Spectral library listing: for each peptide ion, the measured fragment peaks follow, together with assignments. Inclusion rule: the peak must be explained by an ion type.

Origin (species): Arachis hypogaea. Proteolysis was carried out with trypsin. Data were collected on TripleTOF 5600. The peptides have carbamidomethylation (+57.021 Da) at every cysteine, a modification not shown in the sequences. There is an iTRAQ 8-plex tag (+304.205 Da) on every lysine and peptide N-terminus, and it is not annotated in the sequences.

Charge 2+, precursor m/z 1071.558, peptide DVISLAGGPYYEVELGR
mz:175.1221; abundance:1; assignment:y1
mz:345.2251; abundance:2; assignment:y3
mz:420.2333; abundance:16; assignment:b1
mz:491.3085; abundance:1; assignment:a2
mz:519.3023; abundance:9; assignment:b2
mz:573.3346; abundance:3; assignment:y5
mz:632.3899; abundance:6; assignment:b3
mz:719.4151; abundance:4; assignment:b4
mz:814.4866; abundance:2; assignment:b5-H2O
mz:832.5048; abundance:2; assignment:b5
mz:903.5515; abundance:3; assignment:b6
mz:1125.5610; abundance:1; assignment:y9
mz:1182.5645; abundance:1; assignment:y10
mz:1239.6027; abundance:4; assignment:y11
mz:1310.6456; abundance:5; assignment:y12
mz:1423.7150; abundance:2; assignment:y13
mz:2142.1245; abundance:100; assignment:p
How sure: very strong, 99%

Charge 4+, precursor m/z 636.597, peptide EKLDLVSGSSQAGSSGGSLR
mz:158.0923; abundance:25; assignment:y1-NH3
mz:175.1163; abundance:29; assignment:y1
mz:305.2079; abundance:20; assignment:whole tag
mz:433.7755; abundance:25; assignment:b2++
mz:434.2469; abundance:22; assignment:b1
mz:489.2737; abundance:47; assignment:y5
mz:490.3209; abundance:14; assignment:b3++
mz:576.2996; abundance:43; assignment:y6
mz:661.4167; abundance:12; assignment:KLD internal
mz:663.3520; abundance:35; assignment:y7
mz:720.3732; abundance:100; assignment:y8
mz:791.4112; abundance:66; assignment:y9
mz:919.4501; abundance:17; assignment:y10
mz:1094.6625; abundance:15; assignment:b4
mz:1207.7396; abundance:90; assignment:b5
mz:1306.8251; abundance:42; assignment:b6
mz:1393.8301; abundance:16; assignment:b7
mz:1432.8544; abundance:12; assignment:b8-H2O
mz:1519.8723; abundance:36; assignment:b9-H2O
mz:1537.9080; abundance:21; assignment:b9
mz:1606.9026; abundance:20; assignment:b10-H2O
How sure: very strong, 99%

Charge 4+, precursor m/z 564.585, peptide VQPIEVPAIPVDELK
mz:101.0710; abundance:4; assignment:Imm-Q
mz:305.2099; abundance:24; assignment:whole tag
mz:340.1876; abundance:27; assignment:PIE internal
mz:404.2804; abundance:75; assignment:b1
mz:439.2522; abundance:12; assignment:PIEV internal
mz:451.3162; abundance:79; assignment:y1
mz:504.3542; abundance:7; assignment:a2
mz:532.3332; abundance:100; assignment:b2
mz:693.4373; abundance:9; assignment:y3
mz:742.4673; abundance:7; assignment:b4
mz:808.4623; abundance:16; assignment:y4
mz:871.5122; abundance:5; assignment:b5
mz:907.5413; abundance:6; assignment:y5
mz:970.5872; abundance:18; assignment:b6
mz:1004.6011; abundance:20; assignment:y6
mz:1138.6820; abundance:11; assignment:b8
mz:1285.7627; abundance:5; assignment:y9
How sure: very strong, 99%